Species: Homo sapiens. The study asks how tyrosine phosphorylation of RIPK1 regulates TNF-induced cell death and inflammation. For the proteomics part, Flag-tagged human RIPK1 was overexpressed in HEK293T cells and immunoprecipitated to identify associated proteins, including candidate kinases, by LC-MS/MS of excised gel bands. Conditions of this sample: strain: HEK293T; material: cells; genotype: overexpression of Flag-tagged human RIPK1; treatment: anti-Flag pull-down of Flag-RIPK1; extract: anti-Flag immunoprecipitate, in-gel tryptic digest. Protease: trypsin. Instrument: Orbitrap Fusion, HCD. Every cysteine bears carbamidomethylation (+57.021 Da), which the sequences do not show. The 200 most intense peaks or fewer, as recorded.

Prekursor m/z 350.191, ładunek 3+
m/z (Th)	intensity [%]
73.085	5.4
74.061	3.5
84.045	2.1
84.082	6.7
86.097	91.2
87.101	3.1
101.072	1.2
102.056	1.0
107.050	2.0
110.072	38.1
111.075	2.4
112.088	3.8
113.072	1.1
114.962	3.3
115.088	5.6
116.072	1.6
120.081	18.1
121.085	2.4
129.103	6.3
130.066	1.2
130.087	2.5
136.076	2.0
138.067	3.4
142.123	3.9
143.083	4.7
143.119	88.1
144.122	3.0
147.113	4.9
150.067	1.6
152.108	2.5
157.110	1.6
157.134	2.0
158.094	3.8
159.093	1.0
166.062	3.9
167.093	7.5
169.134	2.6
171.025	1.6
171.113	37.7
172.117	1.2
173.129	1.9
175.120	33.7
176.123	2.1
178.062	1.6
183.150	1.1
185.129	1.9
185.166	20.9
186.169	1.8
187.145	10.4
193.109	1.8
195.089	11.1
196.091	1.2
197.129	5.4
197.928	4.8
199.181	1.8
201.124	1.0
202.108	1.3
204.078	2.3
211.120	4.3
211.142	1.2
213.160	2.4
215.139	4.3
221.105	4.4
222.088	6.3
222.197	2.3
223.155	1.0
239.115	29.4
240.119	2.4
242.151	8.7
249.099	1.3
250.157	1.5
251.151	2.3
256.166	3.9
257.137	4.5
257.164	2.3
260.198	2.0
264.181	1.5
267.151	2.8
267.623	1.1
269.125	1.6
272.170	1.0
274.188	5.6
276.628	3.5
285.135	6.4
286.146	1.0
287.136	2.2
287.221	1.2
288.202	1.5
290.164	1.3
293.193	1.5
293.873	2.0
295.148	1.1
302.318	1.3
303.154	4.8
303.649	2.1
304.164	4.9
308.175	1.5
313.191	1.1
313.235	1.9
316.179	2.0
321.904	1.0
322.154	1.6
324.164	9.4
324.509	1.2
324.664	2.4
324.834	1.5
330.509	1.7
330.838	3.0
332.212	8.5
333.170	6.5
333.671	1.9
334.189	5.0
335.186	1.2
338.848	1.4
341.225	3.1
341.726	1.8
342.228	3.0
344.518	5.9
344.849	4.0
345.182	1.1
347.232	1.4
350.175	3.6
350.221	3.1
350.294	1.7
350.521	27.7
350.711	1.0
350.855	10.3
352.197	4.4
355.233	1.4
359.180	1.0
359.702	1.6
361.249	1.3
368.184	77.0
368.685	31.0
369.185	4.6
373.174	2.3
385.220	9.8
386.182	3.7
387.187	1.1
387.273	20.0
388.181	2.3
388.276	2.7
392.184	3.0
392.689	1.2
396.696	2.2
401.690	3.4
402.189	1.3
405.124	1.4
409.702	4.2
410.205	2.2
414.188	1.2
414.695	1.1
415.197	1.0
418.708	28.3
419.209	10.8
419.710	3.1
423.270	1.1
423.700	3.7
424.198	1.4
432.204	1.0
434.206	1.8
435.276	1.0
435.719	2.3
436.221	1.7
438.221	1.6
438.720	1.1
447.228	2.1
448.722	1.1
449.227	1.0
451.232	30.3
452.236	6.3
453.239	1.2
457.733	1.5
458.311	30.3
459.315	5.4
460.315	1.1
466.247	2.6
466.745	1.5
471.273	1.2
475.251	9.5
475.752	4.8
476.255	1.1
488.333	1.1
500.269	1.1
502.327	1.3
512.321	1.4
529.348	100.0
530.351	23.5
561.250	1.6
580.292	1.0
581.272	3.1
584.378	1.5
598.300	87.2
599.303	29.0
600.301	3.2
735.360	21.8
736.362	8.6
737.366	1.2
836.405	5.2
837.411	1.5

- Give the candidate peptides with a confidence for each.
  VLTHFFER
How sure: 0.99
Could also be: none close

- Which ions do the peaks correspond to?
  T immonium 74.061
E-H2O immonium 84.045
L/I immonium 86.097
L/I immonium+i 87.101
E immonium 102.056
H immonium 110.072
H immonium+i 111.075
R-NH3 immonium 112.088
F immonium 120.081
F immonium+i 121.085
y1-H2O 157.110
y1-NH3 158.094
y1 175.120
y1+i 176.123
a2 185.166
a2+i 186.169
int LT-CO 187.145
int LT-H2O 197.129
int TH-CO 211.120
b2 213.160
int LT 215.139
int TH-H2O 221.105
int TH 239.115
int TH+i 240.119
int FF-CO 267.151
int HF 285.135
y2-NH3 287.136
int FF 295.148
y2 304.164
int LTH-H2O 334.189
precursor-NH3³⁺ 344.518
precursor-NH3³⁺+i 344.849
precursor-NH3³⁺+2i 345.182
int LTH 352.197
y5-H2O²⁺ 359.180
y5²⁺ 368.184
y5²⁺+i 368.685
y5²⁺+2i 369.185
int THF 386.182
int THF+i 387.187
y6-H2O²⁺ 409.702
y6-H2O²⁺+i 410.205
y6²⁺ 418.708
y6²⁺+i 419.209
y6²⁺+2i 419.710
int HFF 432.204
y3-NH3 434.206
y3 451.232
y3+i 452.236
y3+2i 453.239
y7-H2O²⁺ 466.247
y7-H2O²⁺+i 466.745
y7²⁺ 475.251
y7²⁺+i 475.752
y7²⁺+2i 476.255
int HFFE 561.250
y4-H2O 580.292
y4-NH3 581.272
y4 598.300
y4+i 599.303
y5 735.360
y5+i 736.362
y5+2i 737.366
y6 836.405
y6+i 837.411